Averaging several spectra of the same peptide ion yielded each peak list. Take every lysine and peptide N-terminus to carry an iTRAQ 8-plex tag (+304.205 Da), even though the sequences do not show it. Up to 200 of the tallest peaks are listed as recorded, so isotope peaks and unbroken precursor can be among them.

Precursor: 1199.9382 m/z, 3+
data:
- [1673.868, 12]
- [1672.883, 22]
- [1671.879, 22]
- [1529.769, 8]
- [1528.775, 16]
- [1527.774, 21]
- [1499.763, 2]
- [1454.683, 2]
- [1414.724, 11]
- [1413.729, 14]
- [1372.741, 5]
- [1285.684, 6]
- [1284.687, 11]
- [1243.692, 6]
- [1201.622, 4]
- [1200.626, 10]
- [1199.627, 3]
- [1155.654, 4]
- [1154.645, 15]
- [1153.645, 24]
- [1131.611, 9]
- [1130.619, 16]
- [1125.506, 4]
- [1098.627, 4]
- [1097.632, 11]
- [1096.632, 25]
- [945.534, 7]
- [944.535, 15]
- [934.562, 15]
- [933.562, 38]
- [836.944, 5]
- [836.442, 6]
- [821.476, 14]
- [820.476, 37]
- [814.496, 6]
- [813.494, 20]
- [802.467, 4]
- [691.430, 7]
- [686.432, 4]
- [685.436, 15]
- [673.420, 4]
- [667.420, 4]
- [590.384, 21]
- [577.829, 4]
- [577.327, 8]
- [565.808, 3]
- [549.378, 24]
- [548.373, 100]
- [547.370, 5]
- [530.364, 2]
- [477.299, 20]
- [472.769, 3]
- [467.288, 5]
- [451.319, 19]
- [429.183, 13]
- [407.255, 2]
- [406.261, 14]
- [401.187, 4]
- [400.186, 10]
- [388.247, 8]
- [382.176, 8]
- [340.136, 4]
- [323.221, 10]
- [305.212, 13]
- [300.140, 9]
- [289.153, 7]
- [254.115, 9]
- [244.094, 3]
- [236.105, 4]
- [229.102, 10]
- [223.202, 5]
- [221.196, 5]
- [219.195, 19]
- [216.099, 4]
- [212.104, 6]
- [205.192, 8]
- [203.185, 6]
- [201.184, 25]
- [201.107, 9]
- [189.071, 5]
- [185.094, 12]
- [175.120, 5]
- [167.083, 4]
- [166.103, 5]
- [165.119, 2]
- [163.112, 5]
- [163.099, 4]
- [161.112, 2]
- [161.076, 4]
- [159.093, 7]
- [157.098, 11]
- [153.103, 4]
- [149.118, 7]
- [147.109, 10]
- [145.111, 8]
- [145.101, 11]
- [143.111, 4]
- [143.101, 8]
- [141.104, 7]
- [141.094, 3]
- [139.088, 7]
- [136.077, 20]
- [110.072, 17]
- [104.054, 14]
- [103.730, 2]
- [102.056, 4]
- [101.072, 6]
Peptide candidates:
* TALTELYGMENPSSQPMAELWMGAHPK [0.99]
Modifications: only the fixed ones
Elemental formula: C145[13C]14H249N39[15N]2O47S3
Calculated monoisotopic mass: 3596.7927 Da
Protein match: Mannose-6-phosphate isomerase (manA, P00946)
Order taken from the database: P12-Q15, P16-A18, G23-A24
Peak labels: y1 (451.32); y2 (548.37); y3 (685.44); y5 (813.49); y5²⁺ (407.26); y6 (944.54); y6²⁺ (472.77); y7 (1130.62); y7²⁺ (565.81); y8 (1243.69); y9 (1372.74); y12 (1671.88); y12²⁺ (836.44); b1 (406.26); b2 (477.30); b3 (590.38); b4 (691.43); b5 (820.48); b6 (933.56); b7 (1096.63); b8 (1153.65); b9 (1284.69); b10 (1413.73); b11 (1527.77); y2-H2O (530.36); y3-H2O (667.42); b4-H2O (673.42); b5-H2O (802.47); a11 (1499.76); internal PS-CO (157.10); internal GM-CO (161.08); internal PS-H2O (167.08); internal PS (185.09); internal GM (189.07); internal PM-CO (201.11); internal NP (212.10); internal SQ (216.10); internal PM (229.10); internal EN (244.09); internal PMA (300.14); internal PSSQ (400.19); internal PMAE (429.18); immonium Q (101.07); immonium E (102.06); immonium M (104.05); immonium H (110.07); immonium Y (136.08); immonium W (159.09); tag ion (305.21); internal PSSQ+i (401.19); y2+i (549.38); y3+i (686.43); y5+i (814.50); b5+i (821.48); y12²⁺+i (836.94); b6+i (934.56); y6+i (945.53); b7+i (1097.63); b7+2i (1098.63); y7+i (1131.61); b8+i (1154.65); b8+2i (1155.65); b9+i (1285.68); b10+i (1414.72); b11+i (1528.78); b11+2i (1529.77); y12+i (1672.88); y12+2i (1673.87)

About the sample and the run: The sample is from Escherichia coli. Acquired with HCD fragmentation.